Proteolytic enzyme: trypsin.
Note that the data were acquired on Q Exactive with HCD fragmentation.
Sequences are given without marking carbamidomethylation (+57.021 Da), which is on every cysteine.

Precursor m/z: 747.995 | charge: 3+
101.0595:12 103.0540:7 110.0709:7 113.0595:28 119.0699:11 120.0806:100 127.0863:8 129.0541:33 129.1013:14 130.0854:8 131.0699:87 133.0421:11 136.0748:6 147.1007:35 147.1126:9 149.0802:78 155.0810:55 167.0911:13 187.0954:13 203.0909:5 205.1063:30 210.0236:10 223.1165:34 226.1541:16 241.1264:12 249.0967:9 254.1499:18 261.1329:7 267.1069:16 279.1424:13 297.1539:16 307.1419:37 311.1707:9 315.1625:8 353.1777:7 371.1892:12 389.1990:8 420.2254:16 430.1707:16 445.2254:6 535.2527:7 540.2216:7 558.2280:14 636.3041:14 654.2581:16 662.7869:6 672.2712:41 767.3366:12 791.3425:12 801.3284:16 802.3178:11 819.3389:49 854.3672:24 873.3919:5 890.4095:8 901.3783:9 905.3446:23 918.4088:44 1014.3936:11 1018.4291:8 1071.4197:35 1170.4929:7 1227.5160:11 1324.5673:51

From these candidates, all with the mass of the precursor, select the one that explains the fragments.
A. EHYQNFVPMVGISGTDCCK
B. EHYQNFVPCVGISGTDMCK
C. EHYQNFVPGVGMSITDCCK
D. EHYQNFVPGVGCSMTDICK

It is D, EHYQNFVPGVGCSMTDICK. b and y ion matches: 11 for A, 12 for B, 14 for C and 19 for D.

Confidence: 0.99
Interpreted peaks: Imm-H 110.0709, Imm-F 120.0806, int. PG-28 127.0863, y1-18 129.1013, y1-17 130.0854, Imm-C(cam) 133.0421, Imm-Y 136.0748, y1 147.1126, int. PG 155.0810, b2-18 249.0967, int. VPG 254.1499, b2 267.1069, y2 307.1419, int. PGVG 311.1707, y3 420.2254, b3 430.1707, y4 535.2527, b4-18 540.2216, b4 558.2280, y5 636.3041, b5-18 654.2581, y12(2+) 662.7869, b5 672.2712, y6 767.3366, a6 791.3425, b6-18 801.3284, b6-17 802.3178, b6 819.3389, y7 854.3672, a7 890.4095, b7-17 901.3783, b7 918.4088, y8 1014.3936, y9 1071.4197, y10 1170.4929, y11 1227.5160, y12 1324.5673